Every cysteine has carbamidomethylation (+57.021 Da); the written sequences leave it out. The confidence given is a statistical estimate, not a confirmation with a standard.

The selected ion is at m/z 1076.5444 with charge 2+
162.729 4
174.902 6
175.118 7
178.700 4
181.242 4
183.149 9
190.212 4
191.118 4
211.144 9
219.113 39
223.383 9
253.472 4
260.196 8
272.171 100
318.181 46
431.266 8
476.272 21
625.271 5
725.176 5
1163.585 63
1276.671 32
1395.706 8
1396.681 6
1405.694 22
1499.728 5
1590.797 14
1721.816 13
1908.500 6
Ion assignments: 260.20 is y(2) +LK | 476.27 is y(4) +SE | 1163.59 is y(11) | 1276.67 is y(12) +L | 1405.69 is y(13) +E | 1590.80 is y(15) +NA | 1721.82 is y(16) +M | 219.11 is b(2) +AF | 318.18 is b(3) +V | 431.27 is b(4) +L | 191.12 is a(2)
Likeliest peptide: AFVLMNAELGSEDSLVSELK
Posterior probability: 0.90
PTMs: none | Precursor error: -1.2 ppm | Share of listed intensity explained: 58% | Backbone bonds with an ion: 9 of 19 | Order taken from the database: A1-F2, N6-A7, G10-V16, S17-E18, L19-K20

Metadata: The sample was obtained from Nitrososphaera viennensis EN76. Conditions of this sample: strain: EN76; material: cells; treatment: copper limitation (TETA chelator); time: 13 days; extract: TRIzol protein extract. Cleavage enzyme: trypsin. Acquisition instrument: Q Exactive Plus. Fragment peaks have been charge-reduced to 1+ wherever their charge could be determined.